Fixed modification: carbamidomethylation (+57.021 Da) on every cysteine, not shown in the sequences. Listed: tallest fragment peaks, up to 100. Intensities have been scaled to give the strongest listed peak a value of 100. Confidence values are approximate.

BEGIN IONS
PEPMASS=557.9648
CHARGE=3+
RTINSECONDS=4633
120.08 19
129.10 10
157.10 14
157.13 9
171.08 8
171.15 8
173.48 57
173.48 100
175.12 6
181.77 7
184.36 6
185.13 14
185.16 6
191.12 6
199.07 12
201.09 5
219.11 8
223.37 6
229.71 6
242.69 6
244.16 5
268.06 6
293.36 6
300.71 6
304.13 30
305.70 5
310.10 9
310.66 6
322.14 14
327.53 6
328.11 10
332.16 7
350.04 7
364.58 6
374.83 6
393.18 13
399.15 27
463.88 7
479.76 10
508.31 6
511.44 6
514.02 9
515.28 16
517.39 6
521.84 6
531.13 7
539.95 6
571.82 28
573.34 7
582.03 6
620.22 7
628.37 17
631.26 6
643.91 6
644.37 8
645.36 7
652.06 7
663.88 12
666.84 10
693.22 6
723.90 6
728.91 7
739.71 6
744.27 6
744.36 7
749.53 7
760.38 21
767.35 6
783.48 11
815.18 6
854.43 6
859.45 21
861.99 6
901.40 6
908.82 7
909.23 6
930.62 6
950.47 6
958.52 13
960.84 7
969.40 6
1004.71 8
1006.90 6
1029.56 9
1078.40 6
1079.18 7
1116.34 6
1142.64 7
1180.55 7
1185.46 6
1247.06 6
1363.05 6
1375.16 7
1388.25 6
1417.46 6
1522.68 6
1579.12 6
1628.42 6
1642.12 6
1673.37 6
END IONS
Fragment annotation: y11++ (571.82), b4-H2O (399.15), y7 (760.38), y8 (859.45), y12++ (628.37), y10++ (515.28), y9 (958.52), b2-H2O (199.07), y13++ (663.88), b3-H2O (328.11), y1-H2O (129.10), y9++ (479.76), y10 (1029.56), y6 (645.36), y11 (1142.64), y2 (244.16)
Candidate sequences:
1. ESEAIIAVVDSADKPK, very strong, 99%
Mods: none
Calculated monoisotopic mass: 1670.8727 Da
Error: -0.1 ppm
Explained intensity: 23%
Backbone bonds with an ion: 9 of 15
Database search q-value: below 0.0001
Source protein: Era-type G domain-containing protein (CHLRE_02g141706v5, A0A2K3E4B6)
Position in protein: 238-253
Organism: Chlamydomonas reinhardtii
Stretches of unproven order: E1-E3, S11-K14, P15-K16

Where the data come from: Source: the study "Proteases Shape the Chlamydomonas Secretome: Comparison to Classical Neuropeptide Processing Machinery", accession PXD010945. The sample was prepared from Chlamydomonas reinhardtii. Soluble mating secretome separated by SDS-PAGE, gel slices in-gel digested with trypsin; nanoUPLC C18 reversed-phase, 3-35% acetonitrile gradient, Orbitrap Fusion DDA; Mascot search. The sample: material: soluble secretome of mating gametes; extract: SDS-PAGE gel slice, tryptic digest. The proteins underwent trypsin digestion. The peptide ions were fragmented by HCD; the mass spectrometer was Orbitrap Fusion.